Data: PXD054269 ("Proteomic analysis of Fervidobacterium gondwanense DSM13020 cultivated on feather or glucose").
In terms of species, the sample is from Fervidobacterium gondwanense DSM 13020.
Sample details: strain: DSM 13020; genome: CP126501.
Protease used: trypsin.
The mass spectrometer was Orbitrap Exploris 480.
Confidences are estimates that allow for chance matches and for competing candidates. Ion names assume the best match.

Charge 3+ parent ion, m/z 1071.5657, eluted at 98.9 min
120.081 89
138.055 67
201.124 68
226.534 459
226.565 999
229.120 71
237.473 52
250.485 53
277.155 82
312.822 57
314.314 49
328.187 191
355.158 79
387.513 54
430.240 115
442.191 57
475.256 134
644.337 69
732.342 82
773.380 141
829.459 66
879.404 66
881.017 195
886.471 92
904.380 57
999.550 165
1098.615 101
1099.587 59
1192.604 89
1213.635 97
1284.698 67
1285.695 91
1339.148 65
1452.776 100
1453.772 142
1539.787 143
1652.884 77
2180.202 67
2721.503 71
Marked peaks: y4 (430.240), y6 +VD (644.337), y7 +E (773.380), y8 +L (886.471), y9 +I (999.550), y10 +V (1098.615), y11 +D (1213.635), y12 +A (1284.698), y14 +PA (1452.776), y15 +S (1539.787), y16 +I (1652.884), y23^2 (1192.604), b2 +DI (229.120), b3 +V (328.187), b4 +F (475.256), a2 (201.124), immonium F (120.081), y12 M+1 (1285.695), y14 M+1 (1453.772)
Likeliest peptide: DIVFVVGVPHEDPGVISPAADVILEVDTPGR
Chance of being right: 0.99
Calculated mass: 3211.6765 Da | Error: -0.4 ppm | Matched intensity: 43% | Bonds covered: 15 of 30 | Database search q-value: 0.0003 | Species: Fervidobacterium gondwanense | Order not fixed by the main ion series: D1-I2, V5-V8, P9-V15, P18-A19, V26-D27, T28-R31